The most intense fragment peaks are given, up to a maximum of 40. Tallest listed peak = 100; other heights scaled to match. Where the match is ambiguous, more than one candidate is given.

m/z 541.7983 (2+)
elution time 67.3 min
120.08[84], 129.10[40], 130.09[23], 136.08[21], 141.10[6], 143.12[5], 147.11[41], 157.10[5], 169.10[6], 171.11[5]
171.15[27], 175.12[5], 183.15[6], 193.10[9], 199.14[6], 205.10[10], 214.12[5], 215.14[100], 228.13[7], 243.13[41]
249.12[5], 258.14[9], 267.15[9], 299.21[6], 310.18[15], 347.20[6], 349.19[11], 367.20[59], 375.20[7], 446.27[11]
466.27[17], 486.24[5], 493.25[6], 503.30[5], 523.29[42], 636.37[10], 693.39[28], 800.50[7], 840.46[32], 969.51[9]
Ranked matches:
#1 IEFGLGVGYK: 99%
Modifications: none | Molecular formula: C52H79N11O14 | Monoisotopic mass: 1081.5808 Da | Error: +1.2 ppm | Bonds covered: 9 of 9 | Species: Treponema denticola | Residues whose order the peaks leave open: none
Assignments: 147.11 = y1; 310.18 = y2; 367.20 = y3; 466.27 = y4; 523.29 = y5; 636.37 = y6; 693.39 = y7; 347.20 = y7^2; 840.46 = y8; 969.51 = y9; 243.13 = b2; 129.10 = y1-H2O; 130.09 = y1-NH3; 349.19 = y3-H2O; 215.14 = a2; 143.12 = internal GL-CO; 157.10 = internal GV; 171.11 = internal GL; 205.10 = internal FG; 214.12 = internal GVG; 228.13 = internal GLG; 375.20 = internal FGLG; 120.08 = F immonium; 136.08 = Y immonium

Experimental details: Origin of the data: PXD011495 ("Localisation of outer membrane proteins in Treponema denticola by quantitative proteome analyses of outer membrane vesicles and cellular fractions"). The specimen is from Treponema denticola ATCC 35405. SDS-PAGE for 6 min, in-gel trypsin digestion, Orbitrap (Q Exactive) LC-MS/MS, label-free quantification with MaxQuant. Sample details: strain: ATCC 35405. The protease used was trypsin. Acquired on Q Exactive.